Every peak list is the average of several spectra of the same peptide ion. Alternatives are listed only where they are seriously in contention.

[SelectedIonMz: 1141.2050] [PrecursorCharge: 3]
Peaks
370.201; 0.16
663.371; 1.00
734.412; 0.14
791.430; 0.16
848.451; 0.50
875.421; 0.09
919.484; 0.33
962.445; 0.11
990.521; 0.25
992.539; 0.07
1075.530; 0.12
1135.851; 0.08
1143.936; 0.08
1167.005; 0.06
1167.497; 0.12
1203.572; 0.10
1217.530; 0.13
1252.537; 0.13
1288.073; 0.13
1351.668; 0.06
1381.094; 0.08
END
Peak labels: 663.37 [y_6], 848.45 [y_9], 919.48 [y_10], 990.52 [y_11], 370.20 [b_4], 791.43 [y_8], 734.41 [y_7], 1075.53 [b_11], 962.45 [b_10], 1203.57 [b_13], 875.42 [b_9]
Peptide call: QVAAPSGYTSLGAFDTC[Carbamidomethyl]FNTDEVAAGGAPPVTLH
Match confidence: 0.90
Modifications: carbamidomethylation on C17; Molecular formula: C150H225N39O51S; Cleavages seen: 11 of 33; Order not shown by the fragments: Q1-A4, P5-T9, G12-A13, F14-V23, P29-H34

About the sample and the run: Source organism: Zea mays. Peptides were fragmented with CID.